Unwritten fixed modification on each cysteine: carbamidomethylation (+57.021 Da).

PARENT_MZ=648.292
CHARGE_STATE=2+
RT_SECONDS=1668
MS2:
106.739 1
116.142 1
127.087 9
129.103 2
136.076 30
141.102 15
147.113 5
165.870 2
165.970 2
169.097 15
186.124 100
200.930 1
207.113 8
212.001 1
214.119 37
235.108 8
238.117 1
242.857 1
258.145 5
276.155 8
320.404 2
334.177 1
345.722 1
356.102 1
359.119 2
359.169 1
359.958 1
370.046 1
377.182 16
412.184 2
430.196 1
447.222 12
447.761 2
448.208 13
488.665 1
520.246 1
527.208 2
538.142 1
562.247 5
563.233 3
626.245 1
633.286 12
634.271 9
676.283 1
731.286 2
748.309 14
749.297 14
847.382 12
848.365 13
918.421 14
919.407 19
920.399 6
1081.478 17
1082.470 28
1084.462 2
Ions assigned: 147.113 y1 +K, 276.155 y2 +E, 448.208 y4 +GN[Deamidated], 563.233 y5 +D, 634.271 y6 +A, 749.297 y7 +D, 919.407 y9 +AV, 1082.470 y10 +Y, 214.119 b2 +NV, 377.182 b3 +Y, 129.103 y1-H2O, 258.145 y2-H2O, 430.196 y4-H2O, 731.286 y7-H2O, 359.169 b3-H2O, 186.124 a2, 207.113 YA-CO internal, 235.108 YA internal, 334.177 VYA internal, 359.119 DADG internal, 136.076 Y immonium
Putative IDs:
#1 NVYAVDADGN[Deamidated]EK, moderate
Measured neutral mass: 1294.569 Da

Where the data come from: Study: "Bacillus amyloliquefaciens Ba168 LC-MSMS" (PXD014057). The sample derives from Bacillus amyloliquefaciens. Sample conditions: strain: Ba168 (CGMCC 6462); material: culture supernatant proteins; medium: inorganic nitrogen medium (glucose, ammonium sulfate); time: 72 h; extract: ammonium sulfate precipitate, tryptic digest. The proteins had been digested by trypsin. Acquisition was done on Q Exactive.